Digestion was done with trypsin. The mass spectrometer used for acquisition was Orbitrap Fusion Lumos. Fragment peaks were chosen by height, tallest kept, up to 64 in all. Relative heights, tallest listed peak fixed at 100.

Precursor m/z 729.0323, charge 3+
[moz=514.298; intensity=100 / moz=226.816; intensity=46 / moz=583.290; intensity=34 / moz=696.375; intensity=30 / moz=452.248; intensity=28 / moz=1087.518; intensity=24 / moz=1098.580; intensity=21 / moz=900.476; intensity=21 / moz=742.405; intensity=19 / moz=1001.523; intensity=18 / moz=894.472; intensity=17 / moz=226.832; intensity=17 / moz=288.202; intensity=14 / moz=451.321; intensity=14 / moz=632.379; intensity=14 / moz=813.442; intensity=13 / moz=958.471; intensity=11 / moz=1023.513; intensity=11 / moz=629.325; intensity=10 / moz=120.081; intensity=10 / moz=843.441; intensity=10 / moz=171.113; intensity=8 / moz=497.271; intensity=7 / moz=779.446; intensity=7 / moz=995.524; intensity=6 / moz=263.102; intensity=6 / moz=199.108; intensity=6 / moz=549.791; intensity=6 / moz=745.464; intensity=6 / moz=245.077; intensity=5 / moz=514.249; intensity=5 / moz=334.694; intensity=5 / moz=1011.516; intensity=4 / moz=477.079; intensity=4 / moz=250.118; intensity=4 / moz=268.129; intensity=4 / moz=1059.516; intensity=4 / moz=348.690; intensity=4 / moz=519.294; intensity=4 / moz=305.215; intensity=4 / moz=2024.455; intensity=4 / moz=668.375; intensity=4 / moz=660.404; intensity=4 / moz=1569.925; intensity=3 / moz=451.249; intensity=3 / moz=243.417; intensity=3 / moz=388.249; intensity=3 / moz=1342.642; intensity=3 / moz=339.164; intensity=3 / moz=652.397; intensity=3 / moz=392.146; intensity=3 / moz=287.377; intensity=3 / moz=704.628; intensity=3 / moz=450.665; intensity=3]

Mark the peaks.
288.20 is y2 +LR, 514.30 is y4 +PE, 629.33 is y5 +D, 742.41 is y6 +L, 813.44 is y7 +A, 900.48 is y8 +S, 1001.52 is y9 +T, 1098.58 is y10 +P, 549.79 is y10^2+, 1342.64 is y12 +DE, 452.25 is b1 +[+304.2071]-M[+15.9949], 583.29 is b2 +M, 696.38 is b3 +L, 843.44 is b4 +F, 958.47 is b5 +D, 1087.52 is b6 +E, 497.27 is y4-NH3, 519.29 is b2-CH4SO, 632.38 is b3-CH4SO, 779.45 is b4-CH4SO, 894.47 is b5-CH4SO, 1023.51 is b6-CH4SO, 668.38 is a3, 1059.52 is a6, 171.11 is int(PT-CO), 199.11 is int(PT), 245.08 is int(DE), 263.10 is int(FD), 392.15 is int(FDE), 120.08 is Imm-F, 305.22 is cleaved tag

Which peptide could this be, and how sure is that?
1) [+304.2071]-M[+15.9949]MLFDEPTSALDPELR [0.90]
2) [+304.2071]-MM[+15.9949]LFDEPTSALDPELR [0.05]
Positional isomers that this scan does not fully resolve.

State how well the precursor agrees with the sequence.
We calculate m/z 729.0329, so the error is -0.8 ppm.

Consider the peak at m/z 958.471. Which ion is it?
Ion: b5. m/z: 958.471. Corresponds to the first 5 residues (MMLFD), charge 1+.